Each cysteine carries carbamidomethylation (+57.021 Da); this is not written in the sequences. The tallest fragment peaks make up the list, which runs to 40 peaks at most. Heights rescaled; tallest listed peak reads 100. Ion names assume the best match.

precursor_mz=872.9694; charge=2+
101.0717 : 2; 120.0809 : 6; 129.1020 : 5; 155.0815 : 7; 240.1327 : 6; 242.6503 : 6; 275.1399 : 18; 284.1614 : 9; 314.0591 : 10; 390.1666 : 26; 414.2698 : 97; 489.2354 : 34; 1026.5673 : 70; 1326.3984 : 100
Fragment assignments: 414.2698 [y4], 275.1399 [b2], 390.1666 [b3], 489.2354 [b4], 129.1020 [y1-H2O], 155.0815 [internal-PG], 101.0717 [immonium Q], 120.0809 [immonium F]
Interpretation: (fo)-FVDVMKEQNIVPGIK
Certainty: 0.35
Precursor neutral mass: 1743.924 Da

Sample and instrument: The sample was obtained from Chlamydomonas reinhardtii. Sample conditions: material: cells, membrane-enriched pellet; treatment: control (UV-B blocked); time: 16 h; medium: High Salt Medium. Enzymatic digestion was performed using trypsin. The data come from Q Exactive HF.